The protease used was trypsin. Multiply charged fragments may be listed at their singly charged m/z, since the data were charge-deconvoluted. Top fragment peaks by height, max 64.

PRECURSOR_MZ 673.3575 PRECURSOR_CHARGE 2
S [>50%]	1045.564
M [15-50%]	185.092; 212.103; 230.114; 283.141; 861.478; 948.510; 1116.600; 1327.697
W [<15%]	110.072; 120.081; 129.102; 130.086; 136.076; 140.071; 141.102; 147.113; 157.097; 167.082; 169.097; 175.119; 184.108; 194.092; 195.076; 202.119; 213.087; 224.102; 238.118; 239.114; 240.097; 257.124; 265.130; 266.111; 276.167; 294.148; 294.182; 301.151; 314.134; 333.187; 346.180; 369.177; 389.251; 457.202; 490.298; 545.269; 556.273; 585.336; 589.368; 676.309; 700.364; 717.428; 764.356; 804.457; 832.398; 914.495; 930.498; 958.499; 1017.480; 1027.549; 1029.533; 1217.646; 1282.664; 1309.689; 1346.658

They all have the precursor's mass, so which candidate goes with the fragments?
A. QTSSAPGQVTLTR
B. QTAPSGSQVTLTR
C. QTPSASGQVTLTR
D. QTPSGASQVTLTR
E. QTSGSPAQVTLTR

B. Per candidate, the matched b and y ions number 9 for A, 14 for B, 10 for C, 10 for D and 9 for E.

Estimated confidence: 0.99
Peak labels: 175.119 [y1], 276.167 [y2], 389.251 [y3], 490.298 [y4], 589.368 [y5], 717.428 [y6], 804.457 [y7], 861.478 [y8], 948.510 [y9], 1045.564 [y10], 1116.600 [y11], 1217.646 [y12], 230.114 [b2], 301.151 [b3], 930.498 [y9-18], 1027.549 [y10-18], 212.103 [b2-18], 213.087 [b2-17], 283.141 [b3-18], 202.119 [a2], 141.102 [internal-AP-28], 157.097 [internal-PS-28], 167.082 [internal-PS-18], 169.097 [internal-AP], 185.092 [internal-PS], 457.202 [internal-PSGSQ], 556.273 [internal-PSGSQV]